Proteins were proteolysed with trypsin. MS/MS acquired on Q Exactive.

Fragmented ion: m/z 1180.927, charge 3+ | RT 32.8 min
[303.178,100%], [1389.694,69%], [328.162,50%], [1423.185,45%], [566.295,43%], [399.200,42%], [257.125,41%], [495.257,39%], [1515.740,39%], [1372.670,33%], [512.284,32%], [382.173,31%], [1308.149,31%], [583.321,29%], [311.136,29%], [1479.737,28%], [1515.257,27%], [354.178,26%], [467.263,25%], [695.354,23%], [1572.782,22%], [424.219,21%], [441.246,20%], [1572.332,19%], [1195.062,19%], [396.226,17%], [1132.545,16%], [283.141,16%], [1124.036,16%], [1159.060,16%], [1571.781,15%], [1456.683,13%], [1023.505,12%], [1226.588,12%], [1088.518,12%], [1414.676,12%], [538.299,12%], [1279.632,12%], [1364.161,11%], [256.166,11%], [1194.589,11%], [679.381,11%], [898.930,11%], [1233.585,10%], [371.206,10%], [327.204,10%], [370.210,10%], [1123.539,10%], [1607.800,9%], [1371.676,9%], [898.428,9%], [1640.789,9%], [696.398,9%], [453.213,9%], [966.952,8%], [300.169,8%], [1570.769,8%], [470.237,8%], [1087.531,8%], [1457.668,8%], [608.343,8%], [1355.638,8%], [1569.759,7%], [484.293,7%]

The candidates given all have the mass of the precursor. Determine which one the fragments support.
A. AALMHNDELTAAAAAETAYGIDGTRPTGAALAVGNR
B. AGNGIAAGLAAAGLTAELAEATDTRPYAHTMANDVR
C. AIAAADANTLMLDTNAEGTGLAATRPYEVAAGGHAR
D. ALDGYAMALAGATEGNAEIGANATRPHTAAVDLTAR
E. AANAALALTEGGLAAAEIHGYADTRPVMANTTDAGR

Which one? E, AANAALALTEGGLAAAEIHGYADTRPVMANTTDAGR.

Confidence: firm, 99%
Matched peaks:
303.178  y3+
1132.545  y11+
1389.694  y13+
695.354  y13++
898.428  y17++
966.952  y18++
1023.505  y19++
1123.539  y21++
1159.060  y22++
1194.589  y23++
1279.632  y25++
1308.149  y26++
1372.670  y27++
1423.185  y28++
1479.737  y29++
1515.257  y30++
1571.781  y31++
257.125  b3+
328.162  b4+
399.200  b5+
512.284  b6+
583.321  b7+
696.398  b8+
1371.676  y13-H2O+
1364.161  y27-NH3++
1414.676  y28-NH3++
311.136  b4-NH3+
382.173  b5-NH3+
495.257  b6-NH3+
566.295  b7-NH3+
679.381  b8-NH3+
300.169  a4+
371.206  a5+
484.293  a6+
256.166  int. AAL
327.204  int. AALA
370.210  int. NAAL
470.237  int. DTRP
898.930  y17++ M+1
1124.036  y21++ M+1